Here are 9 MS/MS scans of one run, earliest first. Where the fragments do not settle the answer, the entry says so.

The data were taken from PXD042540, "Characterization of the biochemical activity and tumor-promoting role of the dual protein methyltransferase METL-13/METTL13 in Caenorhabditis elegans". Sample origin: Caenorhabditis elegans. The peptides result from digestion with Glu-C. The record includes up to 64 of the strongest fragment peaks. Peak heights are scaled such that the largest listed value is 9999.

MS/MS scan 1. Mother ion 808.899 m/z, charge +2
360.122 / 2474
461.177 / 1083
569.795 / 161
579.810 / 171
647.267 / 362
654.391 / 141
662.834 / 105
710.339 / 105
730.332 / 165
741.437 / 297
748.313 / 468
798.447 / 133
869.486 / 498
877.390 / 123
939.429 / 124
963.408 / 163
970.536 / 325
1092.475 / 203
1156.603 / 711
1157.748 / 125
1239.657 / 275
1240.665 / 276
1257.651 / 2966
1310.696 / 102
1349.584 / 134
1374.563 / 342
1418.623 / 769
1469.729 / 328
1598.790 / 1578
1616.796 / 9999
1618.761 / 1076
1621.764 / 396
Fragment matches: [(647.267, "y5"), (748.313, "y6 +T"), (963.408, "y9 +SGA"), (654.391, "b6"), (741.437, "b7 +S"), (798.447, "b8 +G"), (869.486, "b9 +A"), (970.536, "b10 +T"), (1156.603, "b11 +W"), (1257.651, "b12 +T"), (1469.729, "b14 +PD"), (569.795, "b11-H2O^2"), (1239.657, "b12-H2O"), (1616.796, "p"), (1240.665, "b12-H2O+i")]
Possible peptides:
1. VVAQKQSGATWTPDE (very strong)
Modified residues: none
Source protein: Uncharacterized protein F54F2.9 (F54F2.9, P34454)
Stretches of unproven order: V1-Q6, P13-D14

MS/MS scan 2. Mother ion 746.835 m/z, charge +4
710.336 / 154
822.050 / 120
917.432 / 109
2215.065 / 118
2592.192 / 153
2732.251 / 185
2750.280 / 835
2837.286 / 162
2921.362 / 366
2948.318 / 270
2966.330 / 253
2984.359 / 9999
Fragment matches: [(2215.065, "y20"), (2592.192, "y23 +ETM(ox)"), (2750.280, "y25 +TG"), (917.432, "y25^3"), (2837.286, "b26"), (2732.251, "y25-H2O"), (2984.359, "p")]
Possible peptides:
1. FSTGETM(ox)GHSGDRLAAAFNVSRREQDE (weak)

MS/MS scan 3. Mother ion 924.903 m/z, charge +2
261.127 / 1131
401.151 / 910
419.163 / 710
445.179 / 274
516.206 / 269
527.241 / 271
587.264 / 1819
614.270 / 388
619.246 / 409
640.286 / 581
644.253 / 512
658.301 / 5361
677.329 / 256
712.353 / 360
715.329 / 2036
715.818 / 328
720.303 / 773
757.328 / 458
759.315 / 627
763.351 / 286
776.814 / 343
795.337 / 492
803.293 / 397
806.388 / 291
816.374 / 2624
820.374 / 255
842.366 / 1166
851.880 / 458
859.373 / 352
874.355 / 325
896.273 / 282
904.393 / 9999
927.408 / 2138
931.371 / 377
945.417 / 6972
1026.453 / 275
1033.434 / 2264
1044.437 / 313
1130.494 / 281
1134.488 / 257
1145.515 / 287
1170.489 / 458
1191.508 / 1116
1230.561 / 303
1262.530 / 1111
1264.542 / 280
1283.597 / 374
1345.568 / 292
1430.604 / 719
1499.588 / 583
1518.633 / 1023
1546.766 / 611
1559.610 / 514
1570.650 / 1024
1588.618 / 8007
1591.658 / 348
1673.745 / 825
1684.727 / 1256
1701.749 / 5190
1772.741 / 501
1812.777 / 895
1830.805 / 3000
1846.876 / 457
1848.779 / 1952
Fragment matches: [(619.246, "y6"), (720.303, "y7 +T"), (904.393, "y9 +PS"), (1033.434, "y10 +E"), (1134.488, "y11 +T"), (1191.508, "y12 +G"), (1262.530, "y13 +A"), (1430.604, "y15 +PA"), (587.264, "b6"), (658.301, "b7 +A"), (715.329, "b8 +G"), (816.374, "b9 +T"), (945.417, "b10 +E"), (1230.561, "b13 +PST"), (1345.568, "b14 +D"), (1701.749, "b18"), (640.286, "b7-H2O"), (927.408, "b10-H2O"), (1499.588, "b16-H2O"), (1570.650, "b17-H2O"), (1673.745, "a18")]
Possible peptides:
1. STETPAAGTEPSTDDGAIE (very strong)
Modified residues: none
Source protein: HMG box domain-containing protein (swsn-3, Q9BL39)
Stretches of unproven order: S1-T4, P5-A6, P11-S12, D15-I18

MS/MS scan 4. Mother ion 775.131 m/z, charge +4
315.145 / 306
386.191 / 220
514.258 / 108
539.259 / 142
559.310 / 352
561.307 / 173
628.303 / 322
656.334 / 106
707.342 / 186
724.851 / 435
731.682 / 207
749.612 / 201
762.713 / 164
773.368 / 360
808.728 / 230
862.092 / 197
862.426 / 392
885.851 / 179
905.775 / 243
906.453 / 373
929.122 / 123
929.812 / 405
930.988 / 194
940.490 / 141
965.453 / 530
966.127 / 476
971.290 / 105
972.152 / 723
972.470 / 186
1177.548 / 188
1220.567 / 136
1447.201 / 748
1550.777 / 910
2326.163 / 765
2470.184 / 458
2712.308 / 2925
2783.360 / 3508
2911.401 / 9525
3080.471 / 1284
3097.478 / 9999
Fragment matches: [(559.310, "y5"), (773.368, "y13^2"), (2470.184, "y22"), (862.092, "y23^3 +N"), (2712.308, "y25 +GA"), (2783.360, "y26 +A"), (2911.401, "y27 +Q"), (514.258, "b6"), (628.303, "b7 +N"), (808.728, "b23^3"), (656.334, "y6-H2O"), (1447.201, "y27-H2O^2"), (707.342, "b8-H2O"), (1220.567, "b13-H2O"), (862.426, "y23^3+i")]
Possible peptides:
1. SVQAGANPVDLDAADKRSEQLEEDPSVKE (strong)
Modified residues: none
Source protein: Resistance to inhibitors of cholinesterase protein 3 (ric-3, Q22472)
Stretches of unproven order: S1-V2, G5-A6, P8-K16, R17-E23, P25-E29

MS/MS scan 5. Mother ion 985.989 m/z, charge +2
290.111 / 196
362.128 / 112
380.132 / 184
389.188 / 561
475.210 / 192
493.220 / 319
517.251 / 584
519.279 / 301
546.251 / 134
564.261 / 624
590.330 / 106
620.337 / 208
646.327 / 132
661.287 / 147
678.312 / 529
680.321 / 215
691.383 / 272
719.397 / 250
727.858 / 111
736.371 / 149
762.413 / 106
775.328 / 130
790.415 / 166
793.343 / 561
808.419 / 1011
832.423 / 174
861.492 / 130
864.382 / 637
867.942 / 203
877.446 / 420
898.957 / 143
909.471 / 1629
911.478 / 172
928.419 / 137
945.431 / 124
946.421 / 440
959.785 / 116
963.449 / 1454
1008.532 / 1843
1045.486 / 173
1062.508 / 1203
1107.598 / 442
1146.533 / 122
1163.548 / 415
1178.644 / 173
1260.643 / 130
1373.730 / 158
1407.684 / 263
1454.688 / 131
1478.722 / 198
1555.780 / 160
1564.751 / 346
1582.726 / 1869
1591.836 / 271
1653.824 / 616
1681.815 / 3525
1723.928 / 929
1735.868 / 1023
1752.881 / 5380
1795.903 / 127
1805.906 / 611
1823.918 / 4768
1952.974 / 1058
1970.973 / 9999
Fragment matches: [(680.321, "y6"), (808.419, "y7 +K"), (909.471, "y8 +T"), (1008.532, "y9 +V"), (1107.598, "y10 +V"), (1178.644, "y11 +A"), (1407.684, "y13 +ND"), (1478.722, "y14 +A"), (1591.836, "y15 +L"), (493.220, "b4"), (564.261, "b5 +A"), (678.312, "b6 +N"), (793.343, "b7 +D"), (864.382, "b8 +A"), (963.449, "b9 +V"), (1062.508, "b10 +V"), (1163.548, "b11 +T"), (646.327, "b12^2 +K"), (1454.688, "b13 +Y"), (727.858, "b13^2"), (1681.815, "b15 +QV"), (1752.881, "b16 +A"), (1823.918, "b17 +A"), (790.415, "y7-H2O"), (362.128, "b3-H2O"), (475.210, "b4-H2O"), (546.251, "b5-H2O"), (661.287, "b6-NH3"), (775.328, "b7-H2O"), (945.431, "b9-H2O"), (946.421, "b9-NH3"), (1045.486, "b10-NH3"), (1146.533, "b11-NH3"), (1564.751, "b14-H2O"), (832.423, "b15-H2O^2"), (1735.868, "b16-NH3"), (867.942, "b16-H2O^2"), (1805.906, "b17-H2O"), (1970.973, "p")]
Possible peptides:
1. DYTLANDAVVTKYQVAAE (very strong)
Modified residues: none
Source protein: Peptidase M24 domain-containing protein (CELE_W08E12.7, Q9N5B3)
Stretches of unproven order: D1-T3, Q14-V15

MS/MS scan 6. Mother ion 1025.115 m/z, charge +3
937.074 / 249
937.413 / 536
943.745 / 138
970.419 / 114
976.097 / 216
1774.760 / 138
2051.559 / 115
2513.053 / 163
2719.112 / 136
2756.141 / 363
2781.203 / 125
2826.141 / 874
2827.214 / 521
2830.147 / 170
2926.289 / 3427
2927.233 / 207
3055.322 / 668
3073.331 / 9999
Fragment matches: [(2513.053, "y22"), (1774.760, "b15"), (2756.141, "b24"), (2827.214, "b25 +A"), (2926.289, "b26 +V"), (937.413, "y9-H2O"), (2781.203, "y25-CH4SO"), (3073.331, "p")]
Possible peptides:
1. IDANFFKFDGM(ox)DDELTDQM(ox)SKSSTAVE (weak)

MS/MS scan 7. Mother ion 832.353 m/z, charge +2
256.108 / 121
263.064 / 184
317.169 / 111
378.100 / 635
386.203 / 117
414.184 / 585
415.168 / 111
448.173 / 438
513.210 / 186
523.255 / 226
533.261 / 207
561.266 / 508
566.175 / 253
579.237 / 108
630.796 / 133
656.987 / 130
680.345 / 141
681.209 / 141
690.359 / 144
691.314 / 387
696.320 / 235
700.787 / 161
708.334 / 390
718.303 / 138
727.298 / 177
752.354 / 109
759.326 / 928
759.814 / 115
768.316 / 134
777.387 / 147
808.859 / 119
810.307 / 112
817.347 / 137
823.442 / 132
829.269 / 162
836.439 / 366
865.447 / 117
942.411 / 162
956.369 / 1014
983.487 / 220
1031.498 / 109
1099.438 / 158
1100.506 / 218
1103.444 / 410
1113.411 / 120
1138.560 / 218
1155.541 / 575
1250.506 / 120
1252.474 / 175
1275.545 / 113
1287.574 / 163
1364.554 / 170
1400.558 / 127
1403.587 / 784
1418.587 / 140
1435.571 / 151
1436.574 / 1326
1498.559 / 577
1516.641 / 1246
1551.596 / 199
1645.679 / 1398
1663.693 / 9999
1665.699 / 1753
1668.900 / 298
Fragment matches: [(566.175, "y5"), (681.209, "y6 +D"), (956.369, "y8 +KF"), (1103.444, "y9 +F"), (1250.506, "y10 +F"), (1364.554, "y11 +N"), (1435.571, "y12 +A"), (718.303, "y12^2"), (561.266, "b5"), (708.334, "b6 +F"), (836.439, "b7 +K"), (983.487, "b8 +F"), (1155.541, "b10 +DG"), (1516.641, "b13 +MDD"), (691.314, "b6-NH3"), (680.345, "a6"), (1663.693, "p")]
Possible peptides:
1. IDANFFKFDGMDDE (very strong)
Modified residues: none
Source protein: Zinc finger CCCH domain-containing protein 15 homolog (F27D4.4, Q93618)
Stretches of unproven order: I1-D2, M11-D13

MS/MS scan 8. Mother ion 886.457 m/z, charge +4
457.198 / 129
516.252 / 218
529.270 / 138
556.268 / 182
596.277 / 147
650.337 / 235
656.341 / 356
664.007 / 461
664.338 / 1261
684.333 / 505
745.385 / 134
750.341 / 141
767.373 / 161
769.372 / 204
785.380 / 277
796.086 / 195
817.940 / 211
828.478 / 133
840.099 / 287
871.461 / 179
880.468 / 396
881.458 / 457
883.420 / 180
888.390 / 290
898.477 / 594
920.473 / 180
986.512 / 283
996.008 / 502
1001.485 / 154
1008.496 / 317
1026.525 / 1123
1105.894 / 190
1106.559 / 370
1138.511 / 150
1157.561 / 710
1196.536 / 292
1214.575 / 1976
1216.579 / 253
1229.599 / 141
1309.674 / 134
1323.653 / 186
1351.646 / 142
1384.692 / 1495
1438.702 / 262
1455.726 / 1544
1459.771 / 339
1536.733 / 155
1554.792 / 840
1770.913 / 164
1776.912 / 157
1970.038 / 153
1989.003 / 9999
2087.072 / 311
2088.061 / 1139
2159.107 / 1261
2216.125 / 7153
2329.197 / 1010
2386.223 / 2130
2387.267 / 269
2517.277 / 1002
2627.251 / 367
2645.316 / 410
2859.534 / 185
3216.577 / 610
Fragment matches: [(817.940, "y15^2"), (1776.912, "y17 +AA"), (1989.003, "y19 +PD"), (2088.061, "y20 +V"), (2159.107, "y21 +A"), (2216.125, "y22 +G"), (2329.197, "y23 +I"), (2386.223, "y24 +G"), (796.086, "y24^3"), (2517.277, "y25 +M"), (2645.316, "y26 +Q"), (3216.577, "y32"), (1105.894, "y33^3 +V"), (556.268, "b5"), (684.333, "b7 +GA"), (785.380, "b8 +T"), (898.477, "b9 +L"), (1026.525, "b10 +Q"), (1157.561, "b11 +M"), (1214.575, "b12 +G"), (1384.692, "b14 +IG"), (1455.726, "b15 +A"), (1554.792, "b16 +V"), (920.473, "b28^3"), (596.277, "b6-NH3"), (767.373, "b8-H2O"), (880.468, "b9-H2O"), (1008.496, "b10-H2O"), (1309.674, "b13-H2O"), (1438.702, "b15-NH3")]
Possible peptides:
1. NLVDNGATLQMGIGAVPDAALSALSNHKDLGIHTE (strong)
Modified residues: none
Source protein: Acetyl-CoA hydrolase (acer-1, Q18599)
Stretches of unproven order: N1-L2, D4-N5, G6-A7, P17-D18, L21-K28, D29-E35

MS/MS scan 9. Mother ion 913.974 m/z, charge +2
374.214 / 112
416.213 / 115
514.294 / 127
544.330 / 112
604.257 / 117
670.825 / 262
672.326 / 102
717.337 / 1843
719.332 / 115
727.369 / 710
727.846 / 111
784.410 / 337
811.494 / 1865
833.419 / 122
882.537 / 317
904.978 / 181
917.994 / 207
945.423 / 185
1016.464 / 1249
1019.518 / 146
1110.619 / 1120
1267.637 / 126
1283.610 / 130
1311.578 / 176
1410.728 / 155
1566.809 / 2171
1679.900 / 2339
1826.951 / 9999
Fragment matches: [(544.330, "y5"), (811.494, "y8 +PGL"), (882.537, "y9 +A"), (1110.619, "y11 +PM"), (604.257, "b5"), (717.337, "b6 +I"), (945.423, "b8 +PM"), (1016.464, "b9 +A"), (1283.610, "b12 +PGL"), (670.825, "b13^2 +G"), (727.369, "b14^2 +L"), (1566.809, "b15 +L"), (1679.900, "b16 +L"), (904.978, "p-H2O^2"), (1826.951, "p")]
Possible peptides:
1. GQRM(ox)DIPMAPGLGLLLE (very strong)
Modified residues: oxidation on M4
Source protein: Pseudouridylate synthase 1 homolog (pus-1, Q9XXN0)
Stretches of unproven order: G1-D5, P7-M8, P10-L12